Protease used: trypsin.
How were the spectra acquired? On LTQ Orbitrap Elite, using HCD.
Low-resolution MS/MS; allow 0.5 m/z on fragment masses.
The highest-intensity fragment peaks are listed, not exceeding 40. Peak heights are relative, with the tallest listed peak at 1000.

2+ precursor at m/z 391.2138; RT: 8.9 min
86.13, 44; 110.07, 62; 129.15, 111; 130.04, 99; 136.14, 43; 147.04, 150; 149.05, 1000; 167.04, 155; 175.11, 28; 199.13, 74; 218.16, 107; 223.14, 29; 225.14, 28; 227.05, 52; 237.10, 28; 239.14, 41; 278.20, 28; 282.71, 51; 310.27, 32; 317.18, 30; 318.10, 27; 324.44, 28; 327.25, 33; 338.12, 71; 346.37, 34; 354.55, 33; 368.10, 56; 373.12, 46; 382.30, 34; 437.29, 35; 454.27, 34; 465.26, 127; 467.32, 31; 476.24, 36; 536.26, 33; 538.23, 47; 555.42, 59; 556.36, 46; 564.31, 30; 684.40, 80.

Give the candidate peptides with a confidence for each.
PETHVAK (very strong, 99%)

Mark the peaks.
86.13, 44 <?>; 110.07, 62 <imm. H>; 129.15, 111 <y1-H2O>; 130.04, 99 <?>; 136.14, 43 <?>; 147.04, 150 <y1>; 149.05, 1000 <?>; 167.04, 155 <?>; 175.11, 28 <?>; 199.13, 74 <a2>; 218.16, 107 <y2>; 223.14, 29 <?>; 225.14, 28 <?>; 227.05, 52 <b2>; 237.10, 28 <?>; 239.14, 41 <?>; 278.20, 28 <y5²⁺>; 282.71, 51 <?>; 310.27, 32 <b3-H2O>; 317.18, 30 <y3>; 318.10, 27 <?>; 324.44, 28 <?>; 327.25, 33 <?>; 338.12, 71 <?>; 346.37, 34 <?>; 354.55, 33 <?>; 368.10, 56 <?>; 373.12, 46 <?>; 382.30, 34 <?>; 437.29, 35 <?>; 454.27, 34 <y4>; 465.26, 127 <b4>; 467.32, 31 <?>; 476.24, 36 <?>; 536.26, 33 <a5>; 538.23, 47 <?>; 555.42, 59 <y5>; 556.36, 46 <?>; 564.31, 30 <b5>; 684.40, 80 <y6>.